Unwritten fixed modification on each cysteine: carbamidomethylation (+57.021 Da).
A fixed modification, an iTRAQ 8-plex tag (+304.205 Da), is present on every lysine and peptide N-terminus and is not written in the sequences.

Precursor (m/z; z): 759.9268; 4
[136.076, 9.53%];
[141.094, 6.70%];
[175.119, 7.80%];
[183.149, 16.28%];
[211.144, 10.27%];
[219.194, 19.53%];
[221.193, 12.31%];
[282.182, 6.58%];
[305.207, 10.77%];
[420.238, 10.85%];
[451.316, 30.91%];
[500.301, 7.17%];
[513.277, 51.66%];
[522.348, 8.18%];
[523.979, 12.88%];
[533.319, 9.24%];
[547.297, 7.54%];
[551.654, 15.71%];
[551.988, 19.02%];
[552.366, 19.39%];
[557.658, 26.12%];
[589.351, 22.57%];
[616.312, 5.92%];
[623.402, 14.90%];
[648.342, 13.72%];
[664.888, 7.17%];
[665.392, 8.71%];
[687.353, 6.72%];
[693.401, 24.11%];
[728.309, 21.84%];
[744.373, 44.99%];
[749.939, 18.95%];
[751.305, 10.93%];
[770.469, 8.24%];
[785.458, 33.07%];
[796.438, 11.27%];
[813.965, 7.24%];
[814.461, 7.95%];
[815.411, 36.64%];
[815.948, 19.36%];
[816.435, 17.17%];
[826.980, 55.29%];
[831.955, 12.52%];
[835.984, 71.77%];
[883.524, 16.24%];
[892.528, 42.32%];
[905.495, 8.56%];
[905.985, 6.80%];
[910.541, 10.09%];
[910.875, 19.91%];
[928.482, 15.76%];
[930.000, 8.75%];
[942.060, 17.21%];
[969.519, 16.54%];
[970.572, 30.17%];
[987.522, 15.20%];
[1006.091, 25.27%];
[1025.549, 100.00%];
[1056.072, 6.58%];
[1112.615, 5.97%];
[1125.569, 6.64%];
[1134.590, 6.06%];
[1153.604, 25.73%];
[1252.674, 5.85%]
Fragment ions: 451.316 = y1 +K, 552.366 = y2 +T, 623.402 = y3 +A, 770.469 = y4 +F, 1252.674 = y17(2+), 420.238 = b1 +D, 533.319 = b2 +L, 987.522 = b6, 796.438 = b9(2+) +GDK, 831.955 = b10(2+) +A, 905.495 = b11(2+) +F, 969.519 = b12(2+) +Q, 1125.569 = b15-17(2+)
Suggested sequence: DLPDIEGDKAFQIDTFATK (strong)
PTMs: only the fixed ones
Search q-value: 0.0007
Source protein: Uncharacterized protein (PHATRDRAFT_2738, B7FT51)
Measured neutral mass: 3035.678 Da

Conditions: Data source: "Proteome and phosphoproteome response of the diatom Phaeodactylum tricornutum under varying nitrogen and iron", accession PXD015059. Organism of origin: Phaeodactylum tricornutum. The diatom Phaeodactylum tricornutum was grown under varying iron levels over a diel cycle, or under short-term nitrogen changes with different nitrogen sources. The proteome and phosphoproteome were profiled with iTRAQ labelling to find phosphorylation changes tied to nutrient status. Recorded for this sample: material: cells. enzyme=trypsin. The peptides were measured on LTQ Orbitrap Velos.